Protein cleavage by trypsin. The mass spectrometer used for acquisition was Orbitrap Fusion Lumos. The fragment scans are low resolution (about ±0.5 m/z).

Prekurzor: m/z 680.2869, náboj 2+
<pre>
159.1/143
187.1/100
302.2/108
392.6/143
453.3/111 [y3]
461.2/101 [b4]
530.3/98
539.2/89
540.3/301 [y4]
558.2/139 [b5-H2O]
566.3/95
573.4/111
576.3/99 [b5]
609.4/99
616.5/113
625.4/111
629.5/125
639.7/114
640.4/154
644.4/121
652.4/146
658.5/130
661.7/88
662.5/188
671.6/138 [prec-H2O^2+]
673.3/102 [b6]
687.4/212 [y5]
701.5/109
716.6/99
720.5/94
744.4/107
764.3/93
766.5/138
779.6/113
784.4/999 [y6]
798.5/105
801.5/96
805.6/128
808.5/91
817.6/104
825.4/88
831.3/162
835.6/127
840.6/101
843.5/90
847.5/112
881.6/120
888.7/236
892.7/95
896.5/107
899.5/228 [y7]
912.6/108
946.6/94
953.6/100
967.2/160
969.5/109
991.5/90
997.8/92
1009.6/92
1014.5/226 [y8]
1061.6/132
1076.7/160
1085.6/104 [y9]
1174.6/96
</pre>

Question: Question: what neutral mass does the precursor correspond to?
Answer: In daltons, 1358.559, from (m/z − 1.00728) × 2.

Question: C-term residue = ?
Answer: That is arginine (R).

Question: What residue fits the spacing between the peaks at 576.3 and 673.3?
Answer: Gap: 97.0 | Match: proline (P) | Residue mass: 97.1

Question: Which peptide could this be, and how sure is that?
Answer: [-17.0265]-QYADDPFSFMR, confident, 99%

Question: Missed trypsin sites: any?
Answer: There are none.

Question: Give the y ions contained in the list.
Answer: y3, y4, y5, y6, y7, y8 and y9.

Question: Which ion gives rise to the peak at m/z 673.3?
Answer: Peak at m/z 673.3, assigned b6: the first 6 residues (QYADDP), charge 1+.